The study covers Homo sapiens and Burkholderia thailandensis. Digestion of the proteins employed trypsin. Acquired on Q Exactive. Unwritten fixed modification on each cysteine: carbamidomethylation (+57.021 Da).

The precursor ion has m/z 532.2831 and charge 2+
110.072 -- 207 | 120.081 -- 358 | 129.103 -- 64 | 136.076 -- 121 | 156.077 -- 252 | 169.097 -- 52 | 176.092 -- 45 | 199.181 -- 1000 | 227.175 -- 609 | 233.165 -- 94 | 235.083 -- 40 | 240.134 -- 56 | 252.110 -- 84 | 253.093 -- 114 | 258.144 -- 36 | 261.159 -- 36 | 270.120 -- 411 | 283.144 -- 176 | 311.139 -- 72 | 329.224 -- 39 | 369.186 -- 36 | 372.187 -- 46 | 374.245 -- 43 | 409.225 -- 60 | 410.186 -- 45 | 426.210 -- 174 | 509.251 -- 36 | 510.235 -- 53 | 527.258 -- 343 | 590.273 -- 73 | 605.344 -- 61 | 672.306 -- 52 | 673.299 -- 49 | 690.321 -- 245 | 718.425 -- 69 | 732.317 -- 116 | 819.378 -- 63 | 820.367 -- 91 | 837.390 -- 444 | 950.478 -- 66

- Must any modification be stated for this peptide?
  Negative.

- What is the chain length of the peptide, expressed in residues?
  9 residues.

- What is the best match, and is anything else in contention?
  ILFYTGVNH
Posterior probability: 0.99
Could also be: nothing close

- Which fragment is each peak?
  110.072 immonium H, 120.081 immonium F, 136.076 immonium Y, 156.077 y1+, 199.181 a2+, 227.175 b2+, 233.165 internal LF-CO, 240.134 internal TGV-H2O, 252.110 y2-H2O+, 253.093 y2-NH3+, 258.144 internal TGV, 261.159 internal LF, 270.120 y2+, 283.144 internal FY-CO, 311.139 internal FY, 369.186 y3+, 372.187 internal TGVN, 374.245 b3+, 426.210 y4+, 509.251 y5-H2O+, 510.235 y5-NH3+, 527.258 y5+, 672.306 y6-H2O+, 673.299 y6-NH3+, 690.321 y6+, 819.378 y7-H2O+, 820.367 y7-NH3+, 837.390 y7+, 950.478 y8+

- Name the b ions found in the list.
  b2 and b3.

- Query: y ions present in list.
  y1, y2, y3, y4, y5, y6, y7 and y8.

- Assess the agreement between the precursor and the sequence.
  The theoretical m/z is 532.2822, which gives an error of +1.7 ppm.